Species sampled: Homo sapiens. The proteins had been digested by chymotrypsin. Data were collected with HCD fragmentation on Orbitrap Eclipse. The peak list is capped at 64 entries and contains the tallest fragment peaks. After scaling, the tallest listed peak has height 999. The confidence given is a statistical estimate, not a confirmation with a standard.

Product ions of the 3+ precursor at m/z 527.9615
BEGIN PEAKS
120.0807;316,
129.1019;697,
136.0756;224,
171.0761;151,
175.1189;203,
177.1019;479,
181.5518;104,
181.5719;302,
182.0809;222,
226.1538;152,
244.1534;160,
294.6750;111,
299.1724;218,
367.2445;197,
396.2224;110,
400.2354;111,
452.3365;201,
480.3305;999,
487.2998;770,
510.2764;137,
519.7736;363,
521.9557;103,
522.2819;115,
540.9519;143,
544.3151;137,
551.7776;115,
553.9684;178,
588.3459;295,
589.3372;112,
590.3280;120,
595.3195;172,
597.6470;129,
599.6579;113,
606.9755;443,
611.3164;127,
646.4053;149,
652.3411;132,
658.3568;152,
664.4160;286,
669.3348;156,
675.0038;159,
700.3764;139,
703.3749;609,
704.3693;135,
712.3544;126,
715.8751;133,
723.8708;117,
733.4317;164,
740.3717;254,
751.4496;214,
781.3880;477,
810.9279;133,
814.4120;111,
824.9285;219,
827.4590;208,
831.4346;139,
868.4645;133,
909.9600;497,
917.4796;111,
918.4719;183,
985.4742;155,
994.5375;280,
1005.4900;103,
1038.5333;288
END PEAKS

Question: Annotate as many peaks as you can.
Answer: 175.1189 y_1+ +R; 487.2998 y_4+ +PSK; 244.1534 y_4++; 588.3459 y_5+ +T; 294.6750 y_5++; 703.3749 y_6+ +D; 831.4346 y_7+ +Q; 918.4719 y_8+ +S; 1005.4900 y_9+ +S; 551.7776 y_10++ +P; 367.2445 b_3+ +RPL; 480.3305 b_4+ +L; 664.4160 b_6+ +PS; 751.4496 b_7+ +S; 994.5375 b_9+ +QD; 814.4120 y_7-NH3+; 646.4053 b_6-H2O+; 733.4317 b_7-H2O+; 452.3365 a_4+; 521.9557 precursor-H2O+++; 522.2819 precursor-NH3+++

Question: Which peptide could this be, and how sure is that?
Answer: RPLLPSSQDTPSKR
P(correct): 0.99
Lower-ranked matches: n/a